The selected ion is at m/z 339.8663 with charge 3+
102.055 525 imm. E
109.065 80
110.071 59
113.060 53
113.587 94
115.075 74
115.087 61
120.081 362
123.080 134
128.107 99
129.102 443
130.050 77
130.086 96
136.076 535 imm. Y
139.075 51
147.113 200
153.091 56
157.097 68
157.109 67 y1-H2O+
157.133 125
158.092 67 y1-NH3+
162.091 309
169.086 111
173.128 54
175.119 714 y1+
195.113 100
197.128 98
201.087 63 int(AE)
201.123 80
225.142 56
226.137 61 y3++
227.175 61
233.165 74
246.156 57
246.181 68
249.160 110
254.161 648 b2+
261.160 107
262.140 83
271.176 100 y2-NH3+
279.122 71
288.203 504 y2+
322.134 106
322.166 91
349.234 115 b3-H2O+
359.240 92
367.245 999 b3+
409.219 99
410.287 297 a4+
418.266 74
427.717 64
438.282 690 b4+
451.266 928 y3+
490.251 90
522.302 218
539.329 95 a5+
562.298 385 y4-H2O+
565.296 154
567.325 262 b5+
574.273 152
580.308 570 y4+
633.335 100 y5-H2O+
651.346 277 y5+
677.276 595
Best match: RPLAEYIR
Confidence: very strong, 99%
Modified residues: none
Theoretical neutral mass: 1016.5767 Da
Precursor error: +0.3 ppm
Cleavages seen: 6 of 7
Precursor neutral mass: 1016.577 Da
Order taken from the database: R1-P2

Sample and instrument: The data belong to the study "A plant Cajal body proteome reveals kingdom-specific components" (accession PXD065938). The sample comes from Nicotiana benthamiana. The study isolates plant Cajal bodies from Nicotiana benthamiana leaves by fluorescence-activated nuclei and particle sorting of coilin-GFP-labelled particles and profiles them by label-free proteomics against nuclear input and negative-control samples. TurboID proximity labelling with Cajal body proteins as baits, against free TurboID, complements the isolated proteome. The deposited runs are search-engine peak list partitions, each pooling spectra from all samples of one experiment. Sample details: material: leaf nuclear fractions and isolated Cajal bodies; extract: fluorescence-activated sorted nuclei and particles, crosslink reversed; method: label-free, Orbitrap Exploris 480, top20 HCD; pooled peak list. Protein cleavage by trypsin. Where isotope peaks gave a fragment's charge, it was converted to its singly charged m/z.